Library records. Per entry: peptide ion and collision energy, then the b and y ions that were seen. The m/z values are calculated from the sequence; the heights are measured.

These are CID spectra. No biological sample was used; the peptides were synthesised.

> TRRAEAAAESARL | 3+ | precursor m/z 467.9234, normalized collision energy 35
132.102	1	y1
180.124	1	y3++
207.632	21	b3++
243.151	7	b4++
258.156	3	b2
288.161	6	y5++
288.203	6	y2
307.672	100	b5++
343.191	28	b6++
359.198	11	y7++
359.240	11	y3
378.709	26	b7++
394.717	1	y8++
414.257	37	b3
446.272	89	y4
459.238	3	y9++
478.749	89	b9++
485.294	1	b4
522.265	55	b10++
557.784	51	b11++
572.807	19	y11++
575.315	64	y5
614.337	4	b5
635.834	2	b12++
646.352	58	y6
685.374	1	b6
717.389	28	y7
756.411	1	b7
788.426	36	y8
827.448	1	b8
917.469	4	y9
956.491	1	b9
988.506	4	y10
1043.523	1	b10
1114.560	1	b11

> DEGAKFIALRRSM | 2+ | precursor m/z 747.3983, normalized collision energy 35
237.090	1	y2
245.077	1	b2
302.098	2	b3
367.211	1	y6++
373.135	1	b4
381.195	1	b7++
393.191	2	y3
473.256	1	b9++
497.287	1	y8++
501.230	1	b5
549.293	1	y4
551.306	1	b10++
561.334	1	y9++
596.853	1	y10++
625.364	33	y11++
629.357	5	b11++
648.299	2	b6
662.377	1	y5
672.873	8	b12++
689.885	100	y12++
733.414	1	y6
761.383	1	b7
832.420	1	b8
846.498	1	y7
945.504	1	b9
993.566	1	y8
1101.605	2	b10
1121.661	1	y9
1192.698	1	y10
1249.720	1	y11
1257.706	1	b11
1344.738	1	b12

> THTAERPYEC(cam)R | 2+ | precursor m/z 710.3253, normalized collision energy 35
239.114	24	b2
335.150	98	y2
340.162	11	b3
411.199	5	b4
440.708	14	y6++
505.230	8	y7++
540.241	30	b5
543.254	1	b9++
623.269	4	b10++
627.255	1	y4
659.802	25	y10++
696.342	47	b6
724.308	76	y5
880.409	33	y6
956.458	5	b8
1080.489	9	y8
1085.501	100	b9
1181.537	3	y9
1245.532	6	b10

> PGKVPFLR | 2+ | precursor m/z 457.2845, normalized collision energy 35
155.081	2	b2
175.119	2	y1
240.152	1	b5++
266.666	1	y4++
283.176	22	b3
288.203	1	y2
316.200	1	y5++
370.229	1	b7++
380.247	12	y6++
382.245	52	b4
408.758	10	y7++
435.271	4	y3
479.298	1	b5
532.324	100	y4
626.366	1	b6
631.393	29	y5
739.450	2	b7
759.488	5	y6
816.509	6	y7

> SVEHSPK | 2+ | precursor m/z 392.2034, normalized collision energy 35
147.113	9	y1
187.108	28	b2
227.108	2	b4++
244.166	13	y2
270.624	1	b5++
299.153	11	y5++
316.150	8	b3
319.151	2	b6++
331.198	29	y3
348.687	18	y6++
453.209	14	b4
468.257	30	y4
540.241	15	b5
597.299	100	y5
637.294	10	b6
696.367	1	y6

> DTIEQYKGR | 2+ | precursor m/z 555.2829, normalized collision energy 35
175.119	7	y1
217.082	1	b2
232.140	3	y2
262.153	2	y4++
326.182	1	y5++
330.166	1	b3
360.235	4	y3
390.704	5	y6++
439.716	8	b7++
447.246	14	y7++
459.209	5	b4
468.227	4	b8++
497.769	31	y8++
523.299	100	y4
587.267	1	b5
651.357	12	y5
750.330	2	b6
780.400	13	y6
878.425	1	b7
893.484	2	y7
935.447	5	b8
994.532	1	y8

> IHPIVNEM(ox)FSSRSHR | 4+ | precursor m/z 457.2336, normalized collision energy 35
175.119	2	y1
200.109	1	y3++
231.147	1	b4++
251.150	32	b2
278.159	1	y4++
280.681	4	b5++
292.819	2	y7+++
312.178	1	y2
321.675	4	y5++
337.703	11	b6++
341.831	7	y8+++
348.203	2	b3
365.191	22	y6++
384.845	15	y9+++
399.210	3	y3
402.224	11	b7++
422.860	27	y10+++
438.725	92	y7++
461.287	9	b4
475.742	10	b8++
476.575	2	b12+++
493.577	3	y12+++
505.586	4	b13+++
512.243	40	y8++
525.928	100	y13+++
549.276	3	b9++
551.272	3	b14+++
555.311	3	y4
560.355	19	b5
571.614	9	y14+++
576.764	38	y9++
592.792	2	b10++
633.786	38	y10++
636.308	2	b11++
642.343	1	y5
674.398	11	b6
683.320	5	y11++
714.359	1	b12++
729.375	4	y6
788.388	1	y13++
803.441	3	b7
826.404	1	b14++
856.918	1	y14++
950.476	1	b8

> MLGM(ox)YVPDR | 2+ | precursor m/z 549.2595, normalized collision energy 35
175.119	4	y1
245.132	14	b2
290.146	2	y2
302.153	6	b3
325.169	1	y5++
387.199	100	y3
398.687	2	y6++
427.197	12	y7++
449.189	13	b4
483.739	11	y8++
486.267	21	y4
612.252	11	b5
649.330	32	y5
711.320	61	b6
796.366	8	y6
808.373	2	b7
853.387	79	y7
923.400	3	b8
966.471	5	y8

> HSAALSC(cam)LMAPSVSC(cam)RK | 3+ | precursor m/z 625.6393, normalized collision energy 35
225.098	8	b2
232.126	1	y3++
240.632	1	b5++
275.642	1	y4++
284.148	1	b6++
296.135	3	b3
303.214	1	y2
325.176	3	y5++
364.163	2	b7++
367.172	4	b4
368.692	2	y6++
417.219	67	y7++
420.705	14	b8++
452.737	24	y8++
463.245	4	y3
480.257	8	b5
486.225	11	b9++
518.257	10	y9++
521.744	6	b10++
550.277	13	y4
567.289	3	b6
570.270	4	b11++
613.786	20	b12++
649.345	5	y5
654.815	2	y11++
663.321	1	b13++
698.331	9	y12++
727.319	14	b7
736.377	8	y6
754.873	11	y13++
786.852	1	b15++
790.391	18	y14++
825.910	68	y15++
833.430	100	y7
840.403	31	b8
864.903	3	b16++
869.426	58	y16++
904.467	21	y8
971.444	10	b9
1035.507	8	y9
1042.481	15	b10
1139.534	1	b11
1148.591	1	y10
1226.566	1	b12
1308.622	1	y11
1325.634	1	b13

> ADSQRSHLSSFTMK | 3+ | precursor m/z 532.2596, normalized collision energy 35
187.071	3	b2
274.103	1	b3
278.153	2	y2
307.154	1	y5++
323.151	1	b6++
379.201	2	y3
391.681	40	b7++
407.212	4	y7++
448.223	39	b8++
475.742	3	y8++
491.739	11	b9++
519.258	2	y9++
526.269	100	y4
535.255	1	b10++
558.263	3	b5
597.308	6	y10++
608.789	3	b11++
613.301	10	y5
645.295	5	b6
659.313	27	b12++
661.338	8	y11++
700.333	50	y6
704.854	43	y12++
724.833	11	b13++
762.367	12	y13++
782.354	12	b7
813.417	23	y7
895.438	1	b8
950.476	1	y8
982.470	1	b9
1216.571	1	b11

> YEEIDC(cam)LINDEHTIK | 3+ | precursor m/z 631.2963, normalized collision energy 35
260.197	1	y2
293.113	12	b2
314.177	1	y5++
361.245	1	y3
371.690	1	y6++
422.156	4	b3
428.712	2	y7++
485.254	1	y8++
498.303	1	y4
535.240	2	b4
541.796	1	y9++
621.811	7	y10++
650.267	1	b5
679.324	9	y11++
735.867	12	y12++
742.373	2	y6
800.388	100	y13++
810.297	1	b6
816.846	1	b13++
856.416	11	y7
864.909	11	y14++
923.382	3	b7
969.500	2	y8
1036.466	1	b8
1082.584	1	y9
1150.509	1	b9
1242.615	1	y10
1265.535	1	b10
1357.642	1	y11
1394.578	1	b11
1470.726	1	y12
1632.685	1	b13